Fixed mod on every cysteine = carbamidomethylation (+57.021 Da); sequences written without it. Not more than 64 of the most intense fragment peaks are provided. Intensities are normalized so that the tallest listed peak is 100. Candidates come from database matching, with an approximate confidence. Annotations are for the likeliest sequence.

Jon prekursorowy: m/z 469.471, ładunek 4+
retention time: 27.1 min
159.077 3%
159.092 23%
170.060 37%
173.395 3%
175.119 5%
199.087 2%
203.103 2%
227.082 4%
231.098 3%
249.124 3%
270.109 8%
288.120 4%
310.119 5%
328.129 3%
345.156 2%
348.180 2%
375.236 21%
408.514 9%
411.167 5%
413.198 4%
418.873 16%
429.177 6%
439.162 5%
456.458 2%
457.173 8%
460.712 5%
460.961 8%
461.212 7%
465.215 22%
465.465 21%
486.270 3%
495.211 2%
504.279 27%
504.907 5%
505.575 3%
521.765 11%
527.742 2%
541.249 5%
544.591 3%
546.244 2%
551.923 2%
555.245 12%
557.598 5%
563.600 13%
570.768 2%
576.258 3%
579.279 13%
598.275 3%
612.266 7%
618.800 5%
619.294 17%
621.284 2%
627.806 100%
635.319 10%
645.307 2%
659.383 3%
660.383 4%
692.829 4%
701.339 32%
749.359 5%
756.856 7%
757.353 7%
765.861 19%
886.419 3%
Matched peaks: y1 175.119, y3 375.236, y4 504.279, y5 635.319, y6 749.359, y7 886.419, y8++ 521.765, y8+++ 348.180, y9++ 579.279, y10++ 627.806, y10+++ 418.873, y11++ 701.339, y12++ 765.861, y13+++ 544.591, y14+++ 563.600, b3 345.156, y4-H2O 486.270, y9-NH3++ 570.768, y10-H2O++ 618.800, y10-NH3++ 619.294, y11-NH3++ 692.829, y12-H2O++ 756.856, y12-NH3++ 757.353, b9-NH3++ 555.245, b10-NH3++ 612.266, precursor-NH3++++ 465.215, internal GT 159.077, internal TE-CO 203.103, internal TE 231.098, internal GTE-H2O 270.109, internal GTE 288.120, imm W 159.092, precursor-NH3++++ isotope 465.465
Possible peptides:
- WGTEFPDRHNMESLR, probability 99%
Molecular formula: C81H119N25O25S
Share of listed intensity explained: 73%
Protein match: Acetate--CoA ligase (acsA2, A0A0D8FRT3)
Location: 368-382
Organism: Ferrimicrobium acidiphilum
Measured neutral mass: 1873.855 Da

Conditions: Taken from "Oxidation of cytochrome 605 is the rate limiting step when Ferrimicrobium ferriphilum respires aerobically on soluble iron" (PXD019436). The analysed material came from Ferrimicrobium acidiphilum DSM 19497. The sample: run type: fraction series; strain: DSM 19497; material: cells; fraction: basic reverse phase fraction 09. The enzyme used for digestion was trypsin. Acquired on Orbitrap Fusion with HCD.